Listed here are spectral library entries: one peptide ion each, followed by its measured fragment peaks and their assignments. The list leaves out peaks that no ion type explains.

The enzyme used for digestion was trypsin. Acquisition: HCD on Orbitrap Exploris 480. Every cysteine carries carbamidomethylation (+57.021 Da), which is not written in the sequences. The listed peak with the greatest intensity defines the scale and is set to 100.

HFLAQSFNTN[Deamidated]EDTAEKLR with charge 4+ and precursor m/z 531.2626
120.08: 100 (imm(F)), 469.26: 32 (b4+), 637.80: 30 (y11-NH3++),
646.31: 28 (y11++), 589.29: 26 (y10++), 666.34: 25 (b6-H2O+),
538.77: 23 (y9++), 684.35: 22 (b6+), 597.32: 20 (b5+),
832.45: 20 (y7+), 637.31: 20 (y11-H2O++), 333.67: 15 (b6-H2O++),
101.07: 15 (imm(Q)), 285.13: 14 (b2+), 1076.53: 14 (y9+),
110.07: 14 (imm(H)), 398.22: 14 (b3+), 207.11: 13 (internal SF-CO),
481.25: 11 (y8++), 717.43: 11 (y6+), 175.12: 10 (y1+),
580.28: 9 (b5-NH3+), 961.50: 9 (y8+), 216.10: 9 (internal QS),
616.38: 9 (y5+), 545.34: 8 (y4+), 188.10: 7 (internal QS-CO),
416.30: 7 (y3+), 359.22: 6 (y6++), 288.20: 6 (y2+),
380.21: 6 (b3-H2O+), 299.16: 6 (b5++), 257.14: 6 (a2+),
763.36: 6 (y13++), 102.06: 6 (imm(E)), 472.25: 5 (y8-H2O++),
416.73: 5 (y7++), 754.85: 5 (y13-NH3++), 711.33: 5 (y12-NH3++),
831.42: 5 (b7+), 719.85: 5 (y12++), 342.68: 4 (b6++),
754.36: 4 (y13-H2O++), 262.12: 4 (internal FN), 235.11: 4 (internal SF),
1058.51: 3 (y9-H2O+), 656.35: 3 (a6+), 710.84: 3 (y12-H2O++),
1177.57: 3 (y10+), 198.09: 3 (internal QS-H2O), 813.40: 3 (b7-H2O+),
235.13: 2 (b4++), 815.42: 2 (y7-NH3+)
ID confidence: 85%
Other possibilities: HFLAQSFN[Deamidated]TNEDTAEKLR (confidence 10%)

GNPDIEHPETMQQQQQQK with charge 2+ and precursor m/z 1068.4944
1373.65: 100 (y11+), 763.34: 70 (b7+), 982.96: 47 (y16++),
1059.99: 43 (precursor-NH3++), 735.34: 32 (a7+), 755.86: 23 (y12++),
1510.71: 19 (y12+), 626.28: 17 (b6+), 876.92: 15 (y14++),
497.24: 13 (b5+), 384.15: 13 (b4+), 213.09: 12 (internal PD),
275.17: 12 (y2+), 531.29: 12 (y4+), 592.27: 12 (internal PDIEH),
455.21: 11 (internal PDIE), 609.25: 10 (b6-NH3+), 403.23: 10 (y3+),
1605.70: 10 (b14+), 1639.76: 10 (y13+), 1356.63: 10 (y11-NH3+),
659.35: 10 (y5+), 386.20: 10 (y3-NH3+), 1147.56: 10 (y9+),
1349.58: 10 (b12+), 1477.64: 9 (b13+), 787.41: 9 (y6+),
1046.50: 9 (y8+), 915.46: 9 (y7+), 110.07: 9 (imm(H)),
974.45: 8 (y16-NH3++), 258.14: 8 (y2-NH3+), 1733.77: 8 (b15+),
995.94: 8 (b17++ 13C), 989.44: 8 (b9+), 257.12: 8 (internal QQ),
747.35: 7 (y12-NH3++), 1221.53: 7 (b11+), 820.38: 7 (y13++),
257.16: 7 (y2-H2O+), 172.07: 7 (b2+), 480.21: 7 (b5-NH3+),
514.26: 6 (y4-NH3+), 385.22: 6 (y3-H2O+), 326.17: 6 (internal PDI),
746.85: 6 (y12-H2O++), 129.10: 6 (y1-H2O+), 1276.60: 5 (y10+),
1861.80: 5 (b16+), 687.33: 5 (y11++), 995.44: 5 (b17++),
1090.48: 5 (b10+), 469.24: 4 (a5+), 931.41: 4 (b16++),
101.07: 4 (imm(Q)), 642.33: 4 (y5-NH3+), 746.32: 4 (b7-NH3+),
147.11: 4 (y1+), 973.96: 4 (y16-H2O++), 1493.68: 4 (y12-NH3+),
811.86: 3 (y13-NH3++), 745.33: 3 (b7-H2O+), 1622.73: 3 (y13-NH3+),
267.11: 3 (internal EH), 513.28: 3 (y4-H2O+), 770.39: 3 (y6-NH3+),
860.38: 3 (b8+), 239.11: 3 (internal EH-CO), 380.19: 3 (internal IEH),
867.39: 3 (b15++), 898.43: 3 (y7-NH3+), 986.93: 3 (b17-NH3++),
843.37: 3 (b8-NH3+), 811.38: 3 (y13-H2O++), 803.35: 3 (b14++),
367.12: 3 (b4-NH3+), 971.43: 3 (b9-H2O+)
ID confidence: 99%

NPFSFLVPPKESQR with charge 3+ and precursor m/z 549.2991
421.23: 100 (y7++), 841.45: 54 (y7+), 120.08: 31 (imm(F)),
102.06: 29 (imm(E)), 744.40: 20 (y6+), 644.36: 19 (y11++),
101.07: 15 (imm(Q)), 511.28: 14 (y13+++), 348.19: 12 (internal SFL),
175.12: 10 (y1+), 372.70: 10 (y6++), 470.76: 7 (y8++),
717.89: 7 (y12++), 600.84: 7 (y10++), 184.11: 6 (a2+),
647.35: 5 (y5+), 519.25: 5 (y4+), 195.08: 5 (b2-NH3+),
212.10: 4 (b2+), 592.31: 4 (internal PFSFL), 706.35: 4 (b6+),
527.30: 4 (y9++), 429.18: 4 (b4-NH3+), 495.26: 4 (internal FSFL)
ID confidence: 99%